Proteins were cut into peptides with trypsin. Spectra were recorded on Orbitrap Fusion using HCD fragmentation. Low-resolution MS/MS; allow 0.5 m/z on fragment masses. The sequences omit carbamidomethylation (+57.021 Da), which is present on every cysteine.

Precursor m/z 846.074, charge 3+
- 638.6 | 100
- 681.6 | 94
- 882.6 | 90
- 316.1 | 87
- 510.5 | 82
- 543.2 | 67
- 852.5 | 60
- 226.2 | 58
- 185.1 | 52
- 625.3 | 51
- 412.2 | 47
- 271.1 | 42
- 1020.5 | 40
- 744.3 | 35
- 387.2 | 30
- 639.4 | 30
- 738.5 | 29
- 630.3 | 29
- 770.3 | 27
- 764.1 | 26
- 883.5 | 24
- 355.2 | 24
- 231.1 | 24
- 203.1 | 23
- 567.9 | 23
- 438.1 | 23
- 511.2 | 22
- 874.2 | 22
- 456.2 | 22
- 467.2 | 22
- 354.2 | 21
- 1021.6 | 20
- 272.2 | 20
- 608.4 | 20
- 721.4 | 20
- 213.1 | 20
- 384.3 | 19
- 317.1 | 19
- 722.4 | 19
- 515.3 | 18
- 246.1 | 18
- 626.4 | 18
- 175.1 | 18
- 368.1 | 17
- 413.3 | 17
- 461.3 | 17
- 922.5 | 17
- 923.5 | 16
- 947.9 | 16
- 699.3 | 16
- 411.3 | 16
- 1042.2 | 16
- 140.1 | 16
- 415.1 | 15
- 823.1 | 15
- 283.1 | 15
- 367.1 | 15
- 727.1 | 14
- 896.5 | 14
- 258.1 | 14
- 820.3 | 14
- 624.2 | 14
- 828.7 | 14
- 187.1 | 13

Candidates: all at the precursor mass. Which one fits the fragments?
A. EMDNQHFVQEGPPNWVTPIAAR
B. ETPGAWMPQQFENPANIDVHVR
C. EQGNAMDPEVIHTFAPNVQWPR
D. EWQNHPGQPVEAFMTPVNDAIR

ETPGAWMPQQFENPANIDVHVR, labeled B. Looking at matched b and y ions, we get 5 for A, 14 for B, 5 for C and 2 for D.

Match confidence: 0.99
Assigned peaks: 175.1 [y1], 203.1 [a2], 213.1 [b2-H2O], 231.1 [b2], 387.2 [b7^2], 411.3 [y3], 456.2 [b5], 510.5 [y4], 567.9 [y10^2], 625.3 [y5], 626.4 [y5 isotope], 721.4 [y6-NH3], 738.5 [y6], 852.5 [y7], 882.6 [y15^2], 923.5 [y8], 1020.5 [y9], 1021.6 [y9 isotope]